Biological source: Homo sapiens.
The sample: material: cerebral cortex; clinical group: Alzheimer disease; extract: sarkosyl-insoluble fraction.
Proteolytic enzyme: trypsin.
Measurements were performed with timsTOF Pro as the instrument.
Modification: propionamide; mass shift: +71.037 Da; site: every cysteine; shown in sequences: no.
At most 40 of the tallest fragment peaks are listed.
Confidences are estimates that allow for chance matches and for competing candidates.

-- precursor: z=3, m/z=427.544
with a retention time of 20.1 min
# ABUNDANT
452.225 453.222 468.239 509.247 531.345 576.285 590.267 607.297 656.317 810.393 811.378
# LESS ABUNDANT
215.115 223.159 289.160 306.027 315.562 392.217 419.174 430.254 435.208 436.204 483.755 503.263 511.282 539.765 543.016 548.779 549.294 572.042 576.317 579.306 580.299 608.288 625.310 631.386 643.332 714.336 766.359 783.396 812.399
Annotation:
289.16	y3 +GGR
452.23	y4 +Y
509.25	y5 +G
656.32	y6 +F
810.39	y8 +PG
483.76	y9^2+ +R
576.29	y11^2+ +GQ
625.31	b6
215.12	y2-NH3
453.22	b4-H2O
607.30	b6-H2O
608.29	b6-NH3
811.38	b8-H2O
Best candidate: EGQRPGFGYGGR, 99%
Mods: none | Theoretical neutral mass: 1279.6058 Da | Explained intensity: 52% | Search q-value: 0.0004 | Species: Homo sapiens